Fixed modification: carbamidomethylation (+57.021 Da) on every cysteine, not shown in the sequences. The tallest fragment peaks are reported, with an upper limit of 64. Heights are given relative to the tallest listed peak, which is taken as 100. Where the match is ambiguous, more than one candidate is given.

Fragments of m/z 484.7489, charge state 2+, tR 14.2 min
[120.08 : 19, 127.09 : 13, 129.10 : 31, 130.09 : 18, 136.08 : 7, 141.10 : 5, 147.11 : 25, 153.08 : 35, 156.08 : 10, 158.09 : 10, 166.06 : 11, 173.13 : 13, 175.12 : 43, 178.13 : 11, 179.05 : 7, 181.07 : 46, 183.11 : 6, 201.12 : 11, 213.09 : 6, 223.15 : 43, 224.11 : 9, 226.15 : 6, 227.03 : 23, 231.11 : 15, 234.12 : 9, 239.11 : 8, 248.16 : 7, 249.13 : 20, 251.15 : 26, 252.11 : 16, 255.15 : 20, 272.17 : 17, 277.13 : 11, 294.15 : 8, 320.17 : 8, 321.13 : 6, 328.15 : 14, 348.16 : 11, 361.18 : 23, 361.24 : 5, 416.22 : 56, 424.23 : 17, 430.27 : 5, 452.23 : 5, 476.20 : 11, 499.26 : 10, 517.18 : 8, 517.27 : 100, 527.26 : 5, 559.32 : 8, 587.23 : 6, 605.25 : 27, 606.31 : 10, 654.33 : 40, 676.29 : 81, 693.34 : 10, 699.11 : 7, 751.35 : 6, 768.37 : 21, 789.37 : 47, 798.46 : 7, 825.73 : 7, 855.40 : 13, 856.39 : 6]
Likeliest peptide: LSNHTGSPR, firm
PTMs: none | Formula: C39H65N15O14 | Calculated mass: 967.4835 Da | Precursor mass error: -0.3 ppm | Matched intensity: 33% | Bond coverage: 7 of 8 | Protein match: Chromatin assembly factor 1 subunit A (CHAF1A, Q13111) | Residues: 766-774 | Neutral mass: 967.483 Da | Termini: one end was not made by the enzyme
Identified fragments:
* 158.09 = y1-NH3
* 173.13 = a2
* 175.12 = y1
* 183.11 = b2-H2O
* 201.12 = b2
* 255.15 = y2-NH3
* 272.17 = y2
* 416.22 = y4
* 424.23 = a4
* 452.23 = b4
* 499.26 = y5-H2O
* 517.27 = y5
* 654.33 = y6
* 768.37 = y7
* 855.40 = y8

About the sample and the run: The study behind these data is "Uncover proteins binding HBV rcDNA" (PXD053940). Sample: Homo sapiens. Biotinylated HBV rcDNA on streptavidin magnetic beads incubated 5 min with HepG2-NTCP-K7 extract; washed, proteins eluted in 8 M urea, digested; LC-MS/MS on Orbitrap Exploris 480. Recorded for this sample: strain: HepG2-NTCP-K7; material: cell extract; time: 5 min; extract: streptavidin bead pull-down, urea elution. Digestion enzyme: trypsin. Measured on Orbitrap Exploris 480 (HCD).